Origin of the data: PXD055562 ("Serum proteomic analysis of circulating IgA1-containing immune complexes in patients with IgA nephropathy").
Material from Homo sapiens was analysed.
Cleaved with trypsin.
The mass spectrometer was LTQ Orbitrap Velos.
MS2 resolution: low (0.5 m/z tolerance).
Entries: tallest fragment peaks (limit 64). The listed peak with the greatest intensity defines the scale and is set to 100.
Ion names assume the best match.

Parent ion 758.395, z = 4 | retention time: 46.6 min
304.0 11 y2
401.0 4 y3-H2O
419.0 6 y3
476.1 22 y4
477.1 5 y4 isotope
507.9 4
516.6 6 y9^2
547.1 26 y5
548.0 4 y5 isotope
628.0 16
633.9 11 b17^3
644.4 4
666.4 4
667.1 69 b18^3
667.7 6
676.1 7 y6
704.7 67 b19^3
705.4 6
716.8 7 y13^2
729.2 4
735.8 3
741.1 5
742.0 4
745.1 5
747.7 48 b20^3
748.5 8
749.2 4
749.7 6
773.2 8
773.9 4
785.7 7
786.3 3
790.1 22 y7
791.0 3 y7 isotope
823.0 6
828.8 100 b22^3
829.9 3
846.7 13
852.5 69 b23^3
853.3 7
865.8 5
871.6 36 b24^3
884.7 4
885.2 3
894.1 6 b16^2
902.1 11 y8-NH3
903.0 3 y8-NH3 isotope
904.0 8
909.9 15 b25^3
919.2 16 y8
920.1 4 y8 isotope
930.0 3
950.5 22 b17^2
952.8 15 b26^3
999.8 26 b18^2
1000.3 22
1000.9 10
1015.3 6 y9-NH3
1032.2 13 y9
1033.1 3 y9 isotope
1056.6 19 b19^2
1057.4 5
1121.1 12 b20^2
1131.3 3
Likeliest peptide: ILQMSLDHHIVTPLTSLVIENEAGDER [99%]
Modified residues: none
Elemental formula: C131H216N36O44S
Theoretical neutral mass: 3029.5492 Da
Explained intensity: 78%
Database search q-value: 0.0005
Neutral mass: 3029.551 Da
Order not shown by the fragments: I1-L14, T15-S16